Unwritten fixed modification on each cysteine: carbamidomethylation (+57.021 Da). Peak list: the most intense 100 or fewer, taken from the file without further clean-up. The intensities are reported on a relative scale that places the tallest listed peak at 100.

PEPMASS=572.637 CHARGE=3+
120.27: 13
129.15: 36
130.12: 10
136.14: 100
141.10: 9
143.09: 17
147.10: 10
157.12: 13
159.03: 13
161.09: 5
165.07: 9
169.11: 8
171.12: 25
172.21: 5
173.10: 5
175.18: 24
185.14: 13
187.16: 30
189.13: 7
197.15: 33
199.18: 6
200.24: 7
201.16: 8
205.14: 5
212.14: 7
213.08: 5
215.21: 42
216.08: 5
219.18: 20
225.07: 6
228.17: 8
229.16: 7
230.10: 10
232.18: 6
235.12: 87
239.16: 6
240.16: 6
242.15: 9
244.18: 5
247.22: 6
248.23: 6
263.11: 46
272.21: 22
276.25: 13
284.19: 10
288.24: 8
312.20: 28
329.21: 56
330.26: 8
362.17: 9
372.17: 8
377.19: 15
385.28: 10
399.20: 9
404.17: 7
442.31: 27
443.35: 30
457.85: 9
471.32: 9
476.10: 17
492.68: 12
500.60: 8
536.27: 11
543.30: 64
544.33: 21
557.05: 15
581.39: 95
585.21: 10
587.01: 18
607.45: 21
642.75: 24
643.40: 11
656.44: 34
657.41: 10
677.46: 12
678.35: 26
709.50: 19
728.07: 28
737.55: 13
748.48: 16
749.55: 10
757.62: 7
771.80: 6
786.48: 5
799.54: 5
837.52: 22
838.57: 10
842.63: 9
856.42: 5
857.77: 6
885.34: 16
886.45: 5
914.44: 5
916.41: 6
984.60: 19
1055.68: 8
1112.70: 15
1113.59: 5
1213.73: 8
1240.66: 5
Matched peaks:
  157.12 y1-H2O
  175.18 y1
  219.18 a2
  232.18 y2
  247.22 b2
  272.21 y5++
  312.20 y3-NH3
  329.21 y3
  442.31 y4
  543.30 y5
  544.33 y5 13C
  656.44 y6
  657.41 y6 13C
  842.63 y8
  856.42 b8-H2O
  914.44 b9-NH3
  1240.66 y12
Proposed peptides: {"VFKTPDGEGELTLPGR": "99%"}
PTMs: none; Cleavages seen: 9 of 15; Protein: Malate synthase G (glcB, I7FMS9)

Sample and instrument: Biological source: Mycolicibacterium smegmatis. Conditions of this sample: material: whole cells; medium: Middlebrook 7H9; time: mid-exponential phase (OD600 0.8); genotype: wild type. The digest was prepared with trypsin. Spectra were acquired on Orbitrap Fusion. Expect fragment mass errors of up to 0.5 m/z.